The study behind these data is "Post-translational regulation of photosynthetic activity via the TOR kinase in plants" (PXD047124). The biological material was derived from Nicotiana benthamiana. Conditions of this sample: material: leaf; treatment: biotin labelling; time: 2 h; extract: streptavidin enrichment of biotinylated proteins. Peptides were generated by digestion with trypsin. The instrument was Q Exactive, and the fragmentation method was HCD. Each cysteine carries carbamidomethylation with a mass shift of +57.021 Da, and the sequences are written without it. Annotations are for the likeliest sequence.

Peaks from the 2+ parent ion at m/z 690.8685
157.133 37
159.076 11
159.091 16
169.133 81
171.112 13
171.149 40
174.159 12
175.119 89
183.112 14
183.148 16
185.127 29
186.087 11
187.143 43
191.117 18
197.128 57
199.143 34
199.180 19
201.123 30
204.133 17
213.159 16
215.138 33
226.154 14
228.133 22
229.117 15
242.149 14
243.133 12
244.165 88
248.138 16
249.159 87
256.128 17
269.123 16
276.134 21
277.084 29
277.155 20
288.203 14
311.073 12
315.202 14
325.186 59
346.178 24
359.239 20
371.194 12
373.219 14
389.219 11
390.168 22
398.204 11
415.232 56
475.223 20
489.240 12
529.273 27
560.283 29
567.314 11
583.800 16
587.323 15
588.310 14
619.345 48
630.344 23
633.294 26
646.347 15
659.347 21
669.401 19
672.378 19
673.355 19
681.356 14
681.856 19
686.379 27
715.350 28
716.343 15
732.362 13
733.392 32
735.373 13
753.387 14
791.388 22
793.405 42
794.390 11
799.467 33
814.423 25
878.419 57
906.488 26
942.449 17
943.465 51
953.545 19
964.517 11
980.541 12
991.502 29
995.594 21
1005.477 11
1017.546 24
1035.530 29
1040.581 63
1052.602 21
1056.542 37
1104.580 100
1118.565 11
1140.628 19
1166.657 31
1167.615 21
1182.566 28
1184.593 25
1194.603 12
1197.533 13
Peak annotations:
* 204.133 = y(2)
* 415.232 = y(4)
* 529.273 = y(5)
* 715.350 = y(6)
* 814.423 = y(7)
* 943.465 = y(8)
* 1056.542 = y(9)
* 1184.593 = y(10)
* 197.128 = b(2)
* 325.186 = b(3)
* 567.314 = b(5)
* 398.204 = y(4)-NH3
* 583.800 = y(10)-H2O(2+)
* 169.133 = a(2)
* 681.856 = precursor-H2O(2+)
* 269.123 = PNG internal
* 371.194 = QIE internal
* 159.091 = W immonium
Peptide call: PVQIEVWNPNGK (good, 90%) / LYSGNLNM[+15.9949]IALR (speculative, 5%)
More than one peptide fits the precursor and some of the fragments.
Theoretical neutral mass: 1379.7197 Da
Explained intensity: 22%
Cleavages seen: 8 of 11